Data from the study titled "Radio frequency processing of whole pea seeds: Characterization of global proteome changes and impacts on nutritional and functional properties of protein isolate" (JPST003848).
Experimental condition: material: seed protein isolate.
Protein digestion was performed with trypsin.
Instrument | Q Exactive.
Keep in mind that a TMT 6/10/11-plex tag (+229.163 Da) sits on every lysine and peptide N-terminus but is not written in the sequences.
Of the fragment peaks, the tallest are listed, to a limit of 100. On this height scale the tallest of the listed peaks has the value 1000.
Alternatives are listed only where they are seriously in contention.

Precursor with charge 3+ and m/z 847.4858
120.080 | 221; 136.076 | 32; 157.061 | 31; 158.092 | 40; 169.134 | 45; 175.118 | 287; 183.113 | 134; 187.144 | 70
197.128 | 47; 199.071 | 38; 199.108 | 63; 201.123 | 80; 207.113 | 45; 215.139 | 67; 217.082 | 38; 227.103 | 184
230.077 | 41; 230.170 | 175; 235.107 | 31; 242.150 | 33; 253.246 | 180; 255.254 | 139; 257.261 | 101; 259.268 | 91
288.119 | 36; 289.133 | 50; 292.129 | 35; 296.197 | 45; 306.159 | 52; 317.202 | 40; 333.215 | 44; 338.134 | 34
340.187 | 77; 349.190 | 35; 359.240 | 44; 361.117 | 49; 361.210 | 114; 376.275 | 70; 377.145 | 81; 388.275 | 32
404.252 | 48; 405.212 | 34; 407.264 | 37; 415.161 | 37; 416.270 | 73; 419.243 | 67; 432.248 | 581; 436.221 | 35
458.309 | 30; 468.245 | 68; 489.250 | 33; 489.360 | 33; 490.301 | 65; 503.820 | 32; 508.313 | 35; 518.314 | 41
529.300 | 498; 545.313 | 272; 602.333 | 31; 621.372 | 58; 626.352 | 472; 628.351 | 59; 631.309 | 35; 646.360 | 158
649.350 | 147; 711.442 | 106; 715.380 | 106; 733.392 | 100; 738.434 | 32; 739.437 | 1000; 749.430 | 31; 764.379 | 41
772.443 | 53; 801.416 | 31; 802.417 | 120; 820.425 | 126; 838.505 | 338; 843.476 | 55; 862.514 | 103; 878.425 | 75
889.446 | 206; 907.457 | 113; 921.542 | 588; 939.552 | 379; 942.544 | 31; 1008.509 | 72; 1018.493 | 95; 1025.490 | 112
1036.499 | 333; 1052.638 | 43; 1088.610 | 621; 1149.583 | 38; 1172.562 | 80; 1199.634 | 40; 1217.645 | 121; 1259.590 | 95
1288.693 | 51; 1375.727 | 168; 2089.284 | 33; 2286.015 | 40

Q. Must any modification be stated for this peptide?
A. No, there is none to report.

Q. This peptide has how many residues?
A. The peptide has 21 residues.

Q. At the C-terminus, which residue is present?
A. Arginine [R].

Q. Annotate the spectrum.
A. 136.08 Imm-Y; 158.09 y1-NH3; 175.12 y1; 183.11 VT-H2O internal; 187.14 TL-CO internal; 197.13 TL-H2O internal; 199.11 EP-CO internal; 201.12 VT internal; 215.14 TL internal; 227.10 EP internal; 230.17 whole tag; 242.15 IQ internal; 288.12 SAE internal; 292.13 QY internal; 333.22 a1; 340.19 PEI internal; 359.24 y3; 361.21 b1; 404.25 a2; 405.21 IQY internal; 407.26 PPLV internal; 432.25 b2; 458.31 y4; 468.25 PEIQ internal; 508.31 PPLVT internal; 529.30 b3; 621.37 y5; 626.35 b4; 631.31 PEIQY internal; 711.44 a5; 739.44 b5; 749.43 y6; 838.51 b6; 862.51 y7; 921.54 b7-H2O; 939.55 b7; 1052.64 b8; 1088.61 y9; 1199.63 y10-H2O; 1217.65 y10; 1288.69 y11; 1375.73 y12

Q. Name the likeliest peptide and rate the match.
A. MAPPLVTLLSAEPEIQYVALR
Confidence: secure
Probably co-isolated: SVETSSSELMSFFNDMVLMR [z=3] - 306.16 y2; 416.27 b2; 419.24 y3; 518.31 y4; 545.31 b3; 646.36 b4; 649.35 y5; 733.39 b5; 764.38 y6; 820.43 b6; 878.43 y7; 907.46 b7; 1025.49 y8; 1036.50 b8; 1149.58 b9; 1172.56 y9; 1259.59 y10